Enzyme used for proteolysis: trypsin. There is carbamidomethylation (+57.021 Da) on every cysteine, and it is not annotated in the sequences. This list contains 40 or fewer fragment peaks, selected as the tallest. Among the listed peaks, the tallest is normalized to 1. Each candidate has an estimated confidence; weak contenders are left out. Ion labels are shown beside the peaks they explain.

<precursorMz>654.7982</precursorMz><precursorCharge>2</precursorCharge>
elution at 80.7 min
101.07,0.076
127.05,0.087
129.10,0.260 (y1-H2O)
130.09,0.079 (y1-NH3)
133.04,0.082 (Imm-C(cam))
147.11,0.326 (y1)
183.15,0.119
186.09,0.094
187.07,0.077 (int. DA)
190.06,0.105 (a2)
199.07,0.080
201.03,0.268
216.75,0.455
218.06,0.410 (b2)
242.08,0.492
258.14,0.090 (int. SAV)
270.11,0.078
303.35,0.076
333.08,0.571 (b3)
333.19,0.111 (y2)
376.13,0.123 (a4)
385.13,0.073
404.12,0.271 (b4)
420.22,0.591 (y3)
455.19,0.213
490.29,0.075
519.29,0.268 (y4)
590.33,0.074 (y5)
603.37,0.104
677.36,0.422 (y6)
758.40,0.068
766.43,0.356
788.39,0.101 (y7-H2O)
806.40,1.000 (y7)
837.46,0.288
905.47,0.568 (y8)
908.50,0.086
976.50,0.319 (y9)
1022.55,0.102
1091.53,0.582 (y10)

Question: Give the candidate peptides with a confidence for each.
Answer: GCDAVESAVSWK (confidence 99%)

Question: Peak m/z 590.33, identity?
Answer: What appears at m/z 590.33 is y5, namely the last 5 residues (AVSWK), charge 1+.

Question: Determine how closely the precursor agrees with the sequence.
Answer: Referenced to the computed m/z of 654.7981, the error is +0.2 ppm.

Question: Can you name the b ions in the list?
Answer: b2, b3 and b4.

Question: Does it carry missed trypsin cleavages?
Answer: No missed sites.